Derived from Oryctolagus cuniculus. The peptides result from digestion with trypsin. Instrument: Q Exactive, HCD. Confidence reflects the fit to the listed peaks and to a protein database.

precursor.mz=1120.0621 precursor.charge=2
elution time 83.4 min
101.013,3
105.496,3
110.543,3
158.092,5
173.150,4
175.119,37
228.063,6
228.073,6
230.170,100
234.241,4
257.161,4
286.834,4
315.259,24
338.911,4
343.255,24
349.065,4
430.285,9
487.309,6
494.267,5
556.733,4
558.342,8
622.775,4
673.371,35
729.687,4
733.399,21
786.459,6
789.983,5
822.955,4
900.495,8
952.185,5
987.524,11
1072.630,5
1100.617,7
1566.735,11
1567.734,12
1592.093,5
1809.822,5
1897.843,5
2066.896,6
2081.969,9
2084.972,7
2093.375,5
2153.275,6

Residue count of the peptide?
It contains 19 residues.

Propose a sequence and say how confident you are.
[TMT6plex]-ISGADINSIC[Methylthio]QESGMLAVR (0.99)

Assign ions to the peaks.
mz,ion
230.170,tag ion
175.119,y1
673.371,b5
315.259,a1
343.255,b1
733.399,y7
1567.734,y14+i
1566.735,y14
987.524,b8
430.285,b2
558.342,b4
900.495,b7
1100.617,b9
487.309,b3
786.459,b6
158.092,y1-NH3
1809.822,y17
257.161,y2-NH3

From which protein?
26S proteasome regulatory subunit 6B (PSMC4, A0A5F9CH20), residues 480 to 498.

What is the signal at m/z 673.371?
m/z 673.371 represents b5, namely the first 5 residues (ISGAD), charge 1+.

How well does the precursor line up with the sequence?
That is an error of +3.9 ppm, since the calculated m/z is 1120.0578.